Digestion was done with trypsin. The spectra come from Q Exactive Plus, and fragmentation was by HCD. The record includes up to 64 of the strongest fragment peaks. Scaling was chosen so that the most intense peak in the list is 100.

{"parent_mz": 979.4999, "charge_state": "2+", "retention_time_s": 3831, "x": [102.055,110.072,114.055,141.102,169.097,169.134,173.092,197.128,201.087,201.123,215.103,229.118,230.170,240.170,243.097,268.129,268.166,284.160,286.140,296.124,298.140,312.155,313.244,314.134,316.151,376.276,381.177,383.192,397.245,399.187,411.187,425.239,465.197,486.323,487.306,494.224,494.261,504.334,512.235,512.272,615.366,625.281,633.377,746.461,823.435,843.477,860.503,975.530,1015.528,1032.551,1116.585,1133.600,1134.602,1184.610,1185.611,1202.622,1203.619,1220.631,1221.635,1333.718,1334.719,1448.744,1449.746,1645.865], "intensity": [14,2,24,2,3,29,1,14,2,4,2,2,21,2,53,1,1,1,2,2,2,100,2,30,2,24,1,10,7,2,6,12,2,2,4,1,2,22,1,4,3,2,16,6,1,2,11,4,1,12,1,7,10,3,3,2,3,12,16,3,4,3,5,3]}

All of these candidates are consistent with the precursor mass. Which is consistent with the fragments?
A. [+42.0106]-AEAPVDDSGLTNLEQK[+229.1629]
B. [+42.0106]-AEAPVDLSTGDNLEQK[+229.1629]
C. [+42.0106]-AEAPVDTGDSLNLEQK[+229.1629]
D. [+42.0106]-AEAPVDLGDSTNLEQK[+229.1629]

Option B: [+42.0106]-AEAPVDLSTGDNLEQK[+229.1629]. The matched b and y ions number 12 for A, 16 for B, 12 for C and 13 for D.

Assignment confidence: secure, 99%
Assignments: 312.155 internal-PVD, 243.097 b2, 314.134 b3, 169.134 internal-PV-CO, 376.276 y1, 114.055 b1, 504.334 y2, 230.170 cleaved tag, 1221.635 y9+i, 633.377 y3, 102.055 imm(E), 197.128 internal-PV, 1032.551 y7, 1220.631 y9, 425.239 internal-PVDL, 860.503 y5, 1134.602 y8+i, 383.192 a4, 1133.600 y8, 746.461 y4, 411.187 b4, 487.306 y2-NH3, 1334.719 y10+i, 975.530 y6, 201.123 internal-LS, 512.272 internal-PVDLS, 169.097 internal-AP, 1333.718 y10, 615.366 y3-H2O, 1448.744 y11, 141.102 internal-AP-CO, 286.140 a3, 298.140 internal-EAP, 316.151 internal-DLS, 296.124 b3-H2O, 229.118 internal-DL, 486.323 y2-H2O, 201.087 internal-EA, 215.103 a2, 843.477 y5-NH3, 1202.622 y9-H2O, 625.281 b6, 268.166 internal-APV, 1015.528 y7-NH3, 173.092 internal-EA-CO